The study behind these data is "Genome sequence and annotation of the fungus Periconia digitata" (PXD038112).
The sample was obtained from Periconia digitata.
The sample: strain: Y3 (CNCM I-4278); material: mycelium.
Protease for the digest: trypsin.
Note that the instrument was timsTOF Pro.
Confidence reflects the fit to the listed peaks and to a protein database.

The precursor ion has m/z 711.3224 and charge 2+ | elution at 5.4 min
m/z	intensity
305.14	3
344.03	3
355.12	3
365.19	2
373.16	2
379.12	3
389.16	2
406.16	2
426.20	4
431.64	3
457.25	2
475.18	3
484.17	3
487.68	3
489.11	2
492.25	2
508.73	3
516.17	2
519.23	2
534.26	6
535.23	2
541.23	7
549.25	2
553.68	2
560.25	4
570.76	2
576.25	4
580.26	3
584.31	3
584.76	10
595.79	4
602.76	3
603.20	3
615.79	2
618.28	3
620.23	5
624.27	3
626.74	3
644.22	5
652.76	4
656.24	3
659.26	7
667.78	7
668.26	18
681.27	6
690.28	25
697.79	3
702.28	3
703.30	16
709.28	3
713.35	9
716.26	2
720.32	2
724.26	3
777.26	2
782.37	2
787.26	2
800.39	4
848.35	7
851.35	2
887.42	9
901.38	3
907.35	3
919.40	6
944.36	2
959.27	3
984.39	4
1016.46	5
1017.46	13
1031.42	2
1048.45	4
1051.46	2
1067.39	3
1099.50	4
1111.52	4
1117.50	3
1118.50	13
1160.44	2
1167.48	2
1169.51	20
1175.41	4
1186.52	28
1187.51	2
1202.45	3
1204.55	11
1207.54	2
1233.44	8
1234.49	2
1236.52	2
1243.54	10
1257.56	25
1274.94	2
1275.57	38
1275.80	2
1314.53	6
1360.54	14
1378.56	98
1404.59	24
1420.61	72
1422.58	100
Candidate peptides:
  RVEAGAESSETSAQ	99%
Modified residues: none
Elemental formula: C55H92N18O26
Monoisotopic mass: 1420.6430 Da
Precursor error: -9.0 ppm
Backbone bonds with an ion: 8 of 13
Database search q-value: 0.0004
Termini: one end was not made by the enzyme
Order not fixed by the main ion series: R1-A6
Peak annotations: y3+ 305.14; y5+ 535.23; b6+ 584.31; b7+ 713.35; b8+ 800.39; b9+ 887.42; b10+ 1016.46; b10++ 508.73; b11+ 1117.50; b12+ 1204.55; b13+ 1275.57; y4-NH3+ 389.16; b8-H2O+ 782.37; b11-H2O+ 1099.50; b12-H2O+ 1186.52; b12-NH3+ 1187.51; b13-H2O+ 1257.56